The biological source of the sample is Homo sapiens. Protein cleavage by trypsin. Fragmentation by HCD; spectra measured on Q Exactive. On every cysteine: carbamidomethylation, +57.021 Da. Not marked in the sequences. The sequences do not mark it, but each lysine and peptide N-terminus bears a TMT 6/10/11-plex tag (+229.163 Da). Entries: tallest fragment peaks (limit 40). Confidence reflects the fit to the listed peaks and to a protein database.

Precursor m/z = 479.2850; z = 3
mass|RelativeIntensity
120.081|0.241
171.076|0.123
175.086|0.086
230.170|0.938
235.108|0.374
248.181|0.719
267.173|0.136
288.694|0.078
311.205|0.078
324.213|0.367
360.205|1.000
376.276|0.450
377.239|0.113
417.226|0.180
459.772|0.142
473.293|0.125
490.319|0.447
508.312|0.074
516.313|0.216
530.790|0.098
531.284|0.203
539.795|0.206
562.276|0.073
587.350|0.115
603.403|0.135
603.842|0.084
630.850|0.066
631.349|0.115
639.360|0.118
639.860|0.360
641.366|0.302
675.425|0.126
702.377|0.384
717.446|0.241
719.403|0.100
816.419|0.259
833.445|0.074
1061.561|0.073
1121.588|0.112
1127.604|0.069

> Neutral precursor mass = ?
1434.833 Da = 3 × (m/z − 1.00728).

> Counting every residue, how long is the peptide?
The peptide is 8 residues long.

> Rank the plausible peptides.
FRADNLNK
Confidence: near certain, 99%

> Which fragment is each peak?
360.205 b4(2+)
230.170 cleaved tag
376.276 y1
490.319 y2
702.377 b4-NH3
816.419 b5-NH3
120.081 F immonium
717.446 y4
516.313 b2-NH3
417.226 b5(2+)
267.173 b2(2+)
603.403 y3
473.293 y2-NH3
587.350 b3-NH3
377.239 b1
719.403 b4
530.790 b7(2+)
833.445 b5

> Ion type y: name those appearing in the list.
y1, y2, y3 and y4.

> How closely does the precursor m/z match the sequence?
A theoretical m/z of 479.2856 puts the error at -1.2 ppm.

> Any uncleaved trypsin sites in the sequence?
The count is 1, after R2.